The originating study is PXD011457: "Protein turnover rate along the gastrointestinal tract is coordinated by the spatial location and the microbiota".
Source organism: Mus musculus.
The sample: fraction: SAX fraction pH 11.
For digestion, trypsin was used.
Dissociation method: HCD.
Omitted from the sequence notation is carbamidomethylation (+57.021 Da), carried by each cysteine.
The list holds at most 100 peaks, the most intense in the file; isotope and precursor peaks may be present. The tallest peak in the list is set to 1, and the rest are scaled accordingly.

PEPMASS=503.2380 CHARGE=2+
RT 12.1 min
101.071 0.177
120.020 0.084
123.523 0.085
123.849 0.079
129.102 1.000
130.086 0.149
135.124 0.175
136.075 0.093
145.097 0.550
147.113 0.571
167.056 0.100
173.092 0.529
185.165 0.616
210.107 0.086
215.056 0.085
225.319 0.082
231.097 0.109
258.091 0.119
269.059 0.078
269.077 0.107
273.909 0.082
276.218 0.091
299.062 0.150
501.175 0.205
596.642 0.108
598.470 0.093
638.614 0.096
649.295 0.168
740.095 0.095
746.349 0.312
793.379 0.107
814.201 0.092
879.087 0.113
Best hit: TASPCQDVK
Reliability: 99%
Modifications: only the fixed ones | Calculated monoisotopic mass: 1004.4597 Da | Error: +1.7 ppm | Share of listed intensity explained: 56% | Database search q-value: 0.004 | From protein: Protein Hook homolog 1 (Hook1, Q8BIL5) | Protein positions: 27-35 | Protein's organism: Mus musculus | Precursor neutral mass: 1004.461 Da | Order taken from the database: T1-A2, C5-V8
Fragment matches:
* 147.113 = y1
* 649.295 = y5
* 746.349 = y6
* 173.092 = b2
* 129.102 = y1-H2O
* 130.086 = y1-NH3
* 145.097 = a2
* 501.175 = int(PCQD)
* 101.071 = imm Q